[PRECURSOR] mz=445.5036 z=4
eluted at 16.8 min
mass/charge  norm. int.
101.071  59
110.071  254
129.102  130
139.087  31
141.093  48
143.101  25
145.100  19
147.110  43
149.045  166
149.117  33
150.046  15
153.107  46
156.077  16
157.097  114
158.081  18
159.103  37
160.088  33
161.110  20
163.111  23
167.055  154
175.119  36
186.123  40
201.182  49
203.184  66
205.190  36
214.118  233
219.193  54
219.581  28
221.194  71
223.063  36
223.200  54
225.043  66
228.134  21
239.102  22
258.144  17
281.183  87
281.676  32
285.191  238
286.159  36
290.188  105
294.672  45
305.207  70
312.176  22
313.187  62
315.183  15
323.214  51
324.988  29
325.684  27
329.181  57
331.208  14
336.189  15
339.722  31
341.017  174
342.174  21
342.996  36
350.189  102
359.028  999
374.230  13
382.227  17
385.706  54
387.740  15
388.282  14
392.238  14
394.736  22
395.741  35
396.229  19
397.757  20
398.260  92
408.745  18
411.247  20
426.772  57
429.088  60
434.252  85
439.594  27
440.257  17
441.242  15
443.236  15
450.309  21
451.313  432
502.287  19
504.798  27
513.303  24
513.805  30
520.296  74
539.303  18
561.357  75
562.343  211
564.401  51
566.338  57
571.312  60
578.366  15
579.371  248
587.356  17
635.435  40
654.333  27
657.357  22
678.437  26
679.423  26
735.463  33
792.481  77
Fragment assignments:
- 175.119: y(1)
- 312.176: y(2)
- 411.247: y(3)
- 539.303: y(4)
- 654.333: y(5)
- 426.772: b(2)^2+
- 513.805: b(4)^2+
- 504.798: b(4)-H2O^2+
- 441.242: prec-NH3^4+
- 101.071: imm Q
- 110.071: imm H
Ranked matches:
1) (itraq8)-K(itraq8)DSSVDQVHR - 90%
Modified residues: an iTRAQ 8-plex tag on the N-terminus and an iTRAQ 8-plex tag on K1 | Monoisotopic mass: 1777.9896 Da | Intensity explained: 9% | Backbone bonds with an ion: 7 of 9 | From protein: Protein FAM136A (C7M84_012255, A0A3R7PF65) | Protein positions: 43-52 | Order taken from the database: K1-D2

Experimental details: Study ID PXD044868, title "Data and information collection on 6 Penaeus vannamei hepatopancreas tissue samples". The sample material stems from Penaeus vannamei. The sample: material: hepatopancreas; treatment: white spot syndrome virus infection; time: 12 h post infection. Digestion enzyme: trypsin. The instrument was Q Exactive HF.